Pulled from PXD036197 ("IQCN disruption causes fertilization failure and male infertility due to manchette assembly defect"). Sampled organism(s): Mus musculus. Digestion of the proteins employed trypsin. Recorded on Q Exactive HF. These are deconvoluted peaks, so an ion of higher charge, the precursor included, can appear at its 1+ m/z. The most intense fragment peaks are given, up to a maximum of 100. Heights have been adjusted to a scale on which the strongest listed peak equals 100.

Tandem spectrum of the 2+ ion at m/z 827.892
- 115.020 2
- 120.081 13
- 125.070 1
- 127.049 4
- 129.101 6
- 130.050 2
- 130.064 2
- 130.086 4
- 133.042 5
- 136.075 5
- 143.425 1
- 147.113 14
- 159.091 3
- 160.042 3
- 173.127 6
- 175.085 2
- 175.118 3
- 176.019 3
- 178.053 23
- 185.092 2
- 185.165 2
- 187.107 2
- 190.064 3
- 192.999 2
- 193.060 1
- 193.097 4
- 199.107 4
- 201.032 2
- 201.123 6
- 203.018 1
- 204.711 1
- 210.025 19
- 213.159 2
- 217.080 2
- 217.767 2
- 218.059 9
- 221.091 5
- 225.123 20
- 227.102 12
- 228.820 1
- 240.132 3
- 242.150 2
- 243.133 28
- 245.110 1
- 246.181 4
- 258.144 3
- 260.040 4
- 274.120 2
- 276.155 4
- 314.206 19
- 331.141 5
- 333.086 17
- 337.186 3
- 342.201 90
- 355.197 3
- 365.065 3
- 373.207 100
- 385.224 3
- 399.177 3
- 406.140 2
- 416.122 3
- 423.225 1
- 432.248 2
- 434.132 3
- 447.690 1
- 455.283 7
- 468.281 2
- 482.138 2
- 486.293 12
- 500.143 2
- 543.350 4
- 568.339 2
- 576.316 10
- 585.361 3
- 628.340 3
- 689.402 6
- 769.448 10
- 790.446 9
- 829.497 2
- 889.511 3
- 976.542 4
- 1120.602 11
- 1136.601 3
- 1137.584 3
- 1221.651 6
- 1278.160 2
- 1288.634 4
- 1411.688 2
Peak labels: {"147.11": "y1 +K", "246.18": "y2 +V", "576.32": "y5 +GC(+57.02)L", "689.40": "y6 +L", "790.45": "y7 +T", "889.51": "y8 +V", "976.54": "y9 +S", "1120.60": "y11 +GS", "1221.65": "y12 +T", "218.06": "b2 +C(+57.02)G", "333.09": "b3 +D", "434.13": "b4 +T", "129.10": "y1-H2O", "130.09": "y1-NH3", "416.12": "b4-H2O", "133.04": "a1", "190.06": "a2", "406.14": "a4"}
Top candidate: C(+57.02)GDTTGSSVTLGC(+57.02)LVK, almost certain, 99%
PTMs: carbamidomethylation on C1 and carbamidomethylation on C13; Backbone bonds with an ion: 11 of 15; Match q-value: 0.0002; Cleavage: one end was not made by the enzyme